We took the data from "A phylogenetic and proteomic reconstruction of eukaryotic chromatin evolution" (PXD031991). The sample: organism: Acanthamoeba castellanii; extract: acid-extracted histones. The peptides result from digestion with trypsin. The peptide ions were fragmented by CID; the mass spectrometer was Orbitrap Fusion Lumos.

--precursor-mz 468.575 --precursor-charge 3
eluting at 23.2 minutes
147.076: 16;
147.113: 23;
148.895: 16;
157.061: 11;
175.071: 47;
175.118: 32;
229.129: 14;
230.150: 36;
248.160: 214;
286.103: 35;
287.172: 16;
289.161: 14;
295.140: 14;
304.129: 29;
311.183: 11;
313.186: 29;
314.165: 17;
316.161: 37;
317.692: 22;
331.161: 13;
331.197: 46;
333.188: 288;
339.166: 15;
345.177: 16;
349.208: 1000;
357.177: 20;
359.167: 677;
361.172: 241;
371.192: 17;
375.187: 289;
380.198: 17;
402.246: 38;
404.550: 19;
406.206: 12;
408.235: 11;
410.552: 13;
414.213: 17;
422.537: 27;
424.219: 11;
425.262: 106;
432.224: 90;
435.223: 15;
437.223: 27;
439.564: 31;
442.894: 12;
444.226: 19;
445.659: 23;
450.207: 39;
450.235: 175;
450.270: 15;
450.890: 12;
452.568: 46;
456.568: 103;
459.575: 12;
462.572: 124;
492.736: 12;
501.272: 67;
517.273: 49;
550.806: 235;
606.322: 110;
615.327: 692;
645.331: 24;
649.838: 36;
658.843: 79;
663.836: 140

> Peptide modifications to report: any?
No, none.

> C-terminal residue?
R, arginine.

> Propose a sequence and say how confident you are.
SSEVKLDQDLNR, confident

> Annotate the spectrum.
147.076: a2; 157.061: b2-H2O; 175.071: b2; 175.118: y1; 286.103: b3-H2O; 289.161: y2; 357.177: internal-LDQ; 371.192: b7-H2O²⁺; 380.198: b7²⁺; 402.246: y3; 410.552: y10³⁺; 435.223: b8-H2O²⁺; 437.223: y7²⁺; 439.564: y11³⁺; 444.226: b8²⁺; 462.572: parent-H2O³⁺; 492.736: b9-H2O²⁺; 501.272: y8²⁺; 517.273: y4; 550.806: y9²⁺; 606.322: y10-H2O²⁺; 615.327: y10²⁺; 645.331: y5; 649.838: y11-H2O²⁺; 658.843: y11²⁺